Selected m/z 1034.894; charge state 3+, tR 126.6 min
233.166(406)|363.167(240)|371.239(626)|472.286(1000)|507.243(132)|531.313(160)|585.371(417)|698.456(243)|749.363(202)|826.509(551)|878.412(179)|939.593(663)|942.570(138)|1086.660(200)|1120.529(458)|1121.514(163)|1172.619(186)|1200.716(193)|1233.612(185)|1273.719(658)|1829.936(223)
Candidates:
1) FISPIRPFTLTPSDNSENFIQLITPVR 90%
Mods: none | Protein's organism: Streptococcus mutans | Precursor neutral mass: 3101.660 Da | Stretches of unproven order: F1-T11, P12-E17, P25-R27
Annotated peaks:
472.29  y4
939.59  y8
1273.72  b11
371.24  y3
826.51  y7
585.37  y5
233.17  a2
698.46  y6
1829.94  y16
1086.66  y9
1200.72  y10

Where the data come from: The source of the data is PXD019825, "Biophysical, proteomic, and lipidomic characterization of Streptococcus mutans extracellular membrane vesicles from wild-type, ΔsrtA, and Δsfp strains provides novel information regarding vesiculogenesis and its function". The sample is from Streptococcus mutans serotype C. Recorded for this sample: material: cytoplasmic membrane; medium: Terleckyj defined medium; genotype: sfp deletion. The peptides result from digestion with trypsin. What were the spectra measured on? Q Exactive HF.